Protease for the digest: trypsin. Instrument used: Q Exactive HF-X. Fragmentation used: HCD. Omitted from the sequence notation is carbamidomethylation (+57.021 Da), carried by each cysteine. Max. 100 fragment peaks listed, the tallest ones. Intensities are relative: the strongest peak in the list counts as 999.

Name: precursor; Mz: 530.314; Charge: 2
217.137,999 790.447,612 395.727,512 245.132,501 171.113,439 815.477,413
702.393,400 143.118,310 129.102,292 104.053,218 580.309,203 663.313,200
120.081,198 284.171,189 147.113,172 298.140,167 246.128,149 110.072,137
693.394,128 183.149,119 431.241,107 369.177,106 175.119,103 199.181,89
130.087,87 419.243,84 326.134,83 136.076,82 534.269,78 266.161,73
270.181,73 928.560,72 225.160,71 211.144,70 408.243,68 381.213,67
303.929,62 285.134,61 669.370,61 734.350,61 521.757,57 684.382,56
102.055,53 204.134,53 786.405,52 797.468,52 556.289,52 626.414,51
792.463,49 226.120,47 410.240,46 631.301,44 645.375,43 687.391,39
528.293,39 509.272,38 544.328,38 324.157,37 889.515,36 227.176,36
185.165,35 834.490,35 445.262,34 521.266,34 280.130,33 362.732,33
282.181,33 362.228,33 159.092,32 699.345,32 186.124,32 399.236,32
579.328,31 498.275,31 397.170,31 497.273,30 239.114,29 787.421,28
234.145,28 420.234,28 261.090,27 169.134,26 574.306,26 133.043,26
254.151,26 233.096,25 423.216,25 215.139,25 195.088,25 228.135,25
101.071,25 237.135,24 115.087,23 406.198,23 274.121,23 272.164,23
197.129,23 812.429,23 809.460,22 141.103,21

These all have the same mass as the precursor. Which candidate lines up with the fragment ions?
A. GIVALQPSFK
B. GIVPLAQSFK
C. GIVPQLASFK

Select B (GIVPLAQSFK). Count the b and y ions that match: 8 for A, 11 for B and 9 for C.

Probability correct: 0.99
Ion assignments:
immonium Q: 101.07
immonium F: 120.08
y1-18: 129.10
y1-17: 130.09
a2: 143.12
y1: 147.11
b2: 171.11
b3: 270.18
internal-PLA: 282.18
y3: 381.21
y7(2+): 395.73
internal-PLAQ: 410.24
y8(2+): 445.26
internal-PLAQS: 497.27
y4: 509.27
y5: 580.31
y6: 693.39
y7: 790.45
y8: 889.52